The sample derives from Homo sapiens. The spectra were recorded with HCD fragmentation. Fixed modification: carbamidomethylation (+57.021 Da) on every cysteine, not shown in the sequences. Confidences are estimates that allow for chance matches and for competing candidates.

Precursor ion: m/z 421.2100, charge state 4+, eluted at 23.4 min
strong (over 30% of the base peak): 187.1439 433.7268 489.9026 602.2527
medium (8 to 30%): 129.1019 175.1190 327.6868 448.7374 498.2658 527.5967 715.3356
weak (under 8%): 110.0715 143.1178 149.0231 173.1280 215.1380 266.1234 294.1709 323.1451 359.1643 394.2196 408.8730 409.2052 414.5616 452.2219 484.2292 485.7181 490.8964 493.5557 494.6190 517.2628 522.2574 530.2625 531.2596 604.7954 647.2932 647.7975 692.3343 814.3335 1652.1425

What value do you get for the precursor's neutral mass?
In daltons, 1680.811, from (m/z − 1.00728) × 4.

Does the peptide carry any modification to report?
No reportable modification.

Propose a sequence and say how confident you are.
TLNESRDPDRPPER [probable, 90%]

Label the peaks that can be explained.
175.1190: y1, 187.1439: a2, 215.1380: b2, 327.6868: y5²⁺, 359.1643: int SRD, 408.8730: y10³⁺, 409.2052: y10³⁺ 13C, 433.7268: y7²⁺, 489.9026: y12³⁺, 498.2658: y4, 527.5967: y13³⁺, 692.3343: int PDRPPE

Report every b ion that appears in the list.
b2.

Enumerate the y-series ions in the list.
y1, y4, y5, y7, y10, y12 and y13.